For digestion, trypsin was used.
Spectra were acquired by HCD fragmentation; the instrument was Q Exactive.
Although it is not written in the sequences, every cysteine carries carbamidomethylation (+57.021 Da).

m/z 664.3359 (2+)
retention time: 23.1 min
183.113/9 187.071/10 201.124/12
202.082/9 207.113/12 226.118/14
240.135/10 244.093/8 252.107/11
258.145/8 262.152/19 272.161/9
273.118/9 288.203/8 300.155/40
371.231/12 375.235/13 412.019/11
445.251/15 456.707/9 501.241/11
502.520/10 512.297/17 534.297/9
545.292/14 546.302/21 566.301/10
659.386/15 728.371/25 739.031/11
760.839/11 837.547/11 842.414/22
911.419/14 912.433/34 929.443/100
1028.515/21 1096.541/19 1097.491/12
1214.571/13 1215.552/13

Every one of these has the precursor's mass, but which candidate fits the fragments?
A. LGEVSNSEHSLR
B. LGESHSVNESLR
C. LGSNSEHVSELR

LGEVSNSEHSLR, choice A. Matches among the b and y ions: 9 for A, 5 for B and 4 for C.

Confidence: almost certain
Fragment ions:
m/z 288.203: y2+
m/z 375.235: y3+
m/z 512.297: y4+
m/z 728.371: y6+
m/z 842.414: y7+
m/z 929.443: y8+
m/z 1028.515: y9+
m/z 1214.571: y11+
m/z 300.155: b3+
m/z 456.707: y8-NH3++
m/z 272.161: a3+
m/z 183.113: internal SL-H2O
m/z 187.071: internal GE
m/z 201.124: internal SL
m/z 202.082: internal SN